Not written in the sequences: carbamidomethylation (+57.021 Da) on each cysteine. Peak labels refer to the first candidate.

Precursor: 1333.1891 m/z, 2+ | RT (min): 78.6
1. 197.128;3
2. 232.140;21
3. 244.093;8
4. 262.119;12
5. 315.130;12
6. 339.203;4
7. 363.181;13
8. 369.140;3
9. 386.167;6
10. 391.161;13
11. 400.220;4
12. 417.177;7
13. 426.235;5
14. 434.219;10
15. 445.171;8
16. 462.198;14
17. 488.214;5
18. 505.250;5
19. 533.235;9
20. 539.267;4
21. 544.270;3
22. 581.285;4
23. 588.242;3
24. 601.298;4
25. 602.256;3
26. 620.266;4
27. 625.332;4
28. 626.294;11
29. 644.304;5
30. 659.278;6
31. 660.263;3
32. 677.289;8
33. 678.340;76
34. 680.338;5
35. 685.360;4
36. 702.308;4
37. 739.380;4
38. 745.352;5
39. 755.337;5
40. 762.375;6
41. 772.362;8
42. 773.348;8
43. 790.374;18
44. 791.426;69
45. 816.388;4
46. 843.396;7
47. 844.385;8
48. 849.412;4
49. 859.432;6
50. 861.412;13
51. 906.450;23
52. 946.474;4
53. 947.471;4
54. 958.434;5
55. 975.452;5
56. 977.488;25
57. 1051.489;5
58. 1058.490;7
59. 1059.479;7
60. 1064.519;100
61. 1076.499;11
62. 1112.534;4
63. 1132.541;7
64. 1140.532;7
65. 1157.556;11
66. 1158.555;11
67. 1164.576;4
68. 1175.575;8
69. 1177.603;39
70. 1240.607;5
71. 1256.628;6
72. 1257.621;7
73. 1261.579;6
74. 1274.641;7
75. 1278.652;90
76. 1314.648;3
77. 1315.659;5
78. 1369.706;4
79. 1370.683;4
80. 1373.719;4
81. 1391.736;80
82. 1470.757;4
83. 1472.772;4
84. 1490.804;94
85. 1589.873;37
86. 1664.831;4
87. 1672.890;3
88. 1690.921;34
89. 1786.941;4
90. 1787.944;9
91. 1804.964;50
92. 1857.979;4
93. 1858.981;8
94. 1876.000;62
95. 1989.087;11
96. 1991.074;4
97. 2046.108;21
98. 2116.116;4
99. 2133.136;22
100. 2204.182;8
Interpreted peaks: 232.140 y2 | 363.181 y3 | 434.219 y4 | 581.285 y5 | 678.340 y6 | 791.426 y7 | 906.450 y8 | 977.488 y9 | 1064.519 y10 | 1177.603 y11 | 1278.652 y12 | 1391.736 y13 | 1490.804 y14 | 1589.873 y15 | 1690.921 y16 | 1804.964 y17 | 1876.000 y18 | 1989.087 y19 | 2046.108 y20 | 2133.136 y21 | 2204.182 y22 | 262.119 b2 | 391.161 b3 | 462.198 b4 | 533.235 b5 | 620.266 b6 | 677.289 b7 | 790.374 b8 | 861.412 b9 | 975.452 b10 | 1076.499 b11 | 1175.575 b12 | 1274.641 b13 | 1373.719 y13-H2O | 1786.941 y17-H2O | 1787.944 y17-NH3 | 1857.979 y18-H2O | 1858.981 y18-NH3 | 2116.116 y21-NH3 | 445.171 b4-NH3 | 602.256 b6-H2O | 659.278 b7-H2O | 660.263 b7-NH3 | 772.362 b8-H2O | 773.348 b8-NH3 | 843.396 b9-H2O | 844.385 b9-NH3 | 958.434 b10-NH3 | 1058.490 b11-H2O | 1059.479 b11-NH3 | 1157.556 b12-H2O | 1256.628 b13-H2O | 1257.621 b13-NH3 | 1369.706 b14-H2O | 1370.683 b14-NH3 | 1470.757 b15-H2O | 762.375 a8 | 244.093 int NE | 315.130 int NEA | 386.167 int NEAA | 400.220 int LANT | 1158.555 b12-H2O 13C
Rank 1: FNEAASGLANTVVLTISADLPFAMGR
Estimated confidence: 99%
Other candidates: n/a
Elemental formula: C118H189N31O37S; Calculated mass: 2664.3581 Da; Mass error: +2.1 ppm; Explained intensity: 87%; Organism: Cupriavidus necator; Measured neutral mass: 2664.364 Da; Stretches of unproven order: F1-N2, G25-R26

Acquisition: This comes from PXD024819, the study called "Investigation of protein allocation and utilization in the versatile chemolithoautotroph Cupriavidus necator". Organism of origin: Cupriavidus necator H16. The sample was digested using trypsin. Instrument: Q Exactive HF, HCD.